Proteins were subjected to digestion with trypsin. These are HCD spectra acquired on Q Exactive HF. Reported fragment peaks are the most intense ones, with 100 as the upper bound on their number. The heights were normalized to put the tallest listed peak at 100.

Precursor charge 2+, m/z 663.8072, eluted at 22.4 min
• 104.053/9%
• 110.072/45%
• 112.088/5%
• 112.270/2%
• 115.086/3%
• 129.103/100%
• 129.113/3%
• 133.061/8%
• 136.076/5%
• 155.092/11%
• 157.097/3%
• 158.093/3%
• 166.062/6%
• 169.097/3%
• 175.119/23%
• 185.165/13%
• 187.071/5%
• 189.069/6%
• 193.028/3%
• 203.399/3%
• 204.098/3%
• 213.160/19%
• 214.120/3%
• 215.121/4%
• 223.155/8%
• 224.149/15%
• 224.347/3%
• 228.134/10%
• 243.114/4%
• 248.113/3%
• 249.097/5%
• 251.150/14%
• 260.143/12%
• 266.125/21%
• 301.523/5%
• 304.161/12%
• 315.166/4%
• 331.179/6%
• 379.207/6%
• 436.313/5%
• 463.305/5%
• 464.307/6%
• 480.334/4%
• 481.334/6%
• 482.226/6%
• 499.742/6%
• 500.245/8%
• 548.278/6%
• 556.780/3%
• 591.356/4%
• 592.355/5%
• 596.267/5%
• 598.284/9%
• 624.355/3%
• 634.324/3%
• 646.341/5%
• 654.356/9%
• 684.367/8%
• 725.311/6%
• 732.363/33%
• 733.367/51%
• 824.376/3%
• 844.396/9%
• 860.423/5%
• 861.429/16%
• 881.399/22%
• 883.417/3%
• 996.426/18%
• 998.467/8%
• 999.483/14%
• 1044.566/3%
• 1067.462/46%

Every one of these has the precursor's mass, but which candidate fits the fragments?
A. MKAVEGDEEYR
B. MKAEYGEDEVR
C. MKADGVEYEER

The answer is C, MKADGVEYEER.

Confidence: 99%
Ion assignments:
mz,ion
104.053,immonium M
112.088,immonium R-NH3
129.113,immonium R
136.076,immonium Y
158.093,y1-NH3
175.119,y1
243.114,b2-NH3
260.143,b2
304.161,y2
315.166,internal-KAD
331.179,b3
596.267,y4
598.284,y10^2
725.311,y5
824.376,y6
881.399,y7
996.426,y8
1067.462,y9